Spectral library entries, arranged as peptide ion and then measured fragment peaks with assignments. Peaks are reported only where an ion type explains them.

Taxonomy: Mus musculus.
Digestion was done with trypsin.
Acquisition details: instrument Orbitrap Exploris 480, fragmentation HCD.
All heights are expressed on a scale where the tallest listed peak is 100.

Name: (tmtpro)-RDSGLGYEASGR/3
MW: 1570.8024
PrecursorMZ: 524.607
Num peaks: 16
136.075 80 immonium Y
158.092 36 y1-NH3
175.118 100 y1
215.113 18 y2-NH3
319.171 27 y3
390.208 70 y4
445.753 41 b6(2+)
519.250 22 y5
591.805 42 b8(2+)
627.320 14 b9(2+)
703.366 47 b4-NH3
739.334 63 y7
873.465 18 b6-NH3
909.439 23 y9
996.470 33 y10
1111.495 37 y11
Confidence: 0.99

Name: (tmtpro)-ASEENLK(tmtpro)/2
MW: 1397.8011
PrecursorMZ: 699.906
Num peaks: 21
305.212 34 tag ion
348.254 22 a1
376.249 62 b1
451.318 79 y1
463.281 20 b2
564.330 11 a3
564.402 37 y2
592.323 43 b3
678.444 38 y3
691.392 11 precursor-NH3(2+)
693.371 18 a4
721.365 60 b4
807.414 14 a5
807.486 29 y4
817.400 8 b5-H2O
835.408 100 b5
920.496 18 a6
936.527 13 y5
948.492 55 b6
1005.553 6 y6-H2O
1023.558 33 y6
Confidence: 0.99

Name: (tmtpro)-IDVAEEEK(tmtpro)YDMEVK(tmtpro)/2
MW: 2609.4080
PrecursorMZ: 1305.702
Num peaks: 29
305.212 39 tag ion
390.301 23 a1
418.296 36 b1
451.318 68 y1
533.323 100 b2
550.386 39 y2
604.397 8 a3
632.391 31 b3
679.428 21 y3
703.429 32 b4
810.468 46 y4
832.470 23 b5
900.975 10 b10(2+)
901.475 14 b10(2+) isotope
925.494 20 y5
961.512 23 b6
1031.015 7 b12(2+)
1088.559 17 y6
1089.561 18 y6 isotope
1090.554 22 b7
1297.203 21 precursor-NH3(2+)
1520.858 11 y7
1521.859 13 y7 isotope
1522.855 18 b8
1523.860 24 b8 isotope
1685.921 6 b9
1800.945 20 b10
1801.952 36 b10 isotope
2061.037 6 b12
Confidence: 0.99

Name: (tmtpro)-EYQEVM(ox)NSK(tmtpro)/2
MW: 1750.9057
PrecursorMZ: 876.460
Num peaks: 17
406.265 16 a1
421.169 15 internal YQE
434.258 51 b1
451.321 26 y1
538.351 30 y2
597.320 32 b2
652.394 44 y3
725.377 29 b3
735.432 47 y4-CH4SO
799.428 22 y4
834.500 28 y5-CH4SO
844.460 100 precursor-CH4SO(2+)
854.422 69 b4
925.495 53 a5
953.488 65 b5
1036.525 30 b6-CH4SO
1254.661 19 y8-CH4SO
Confidence: 0.99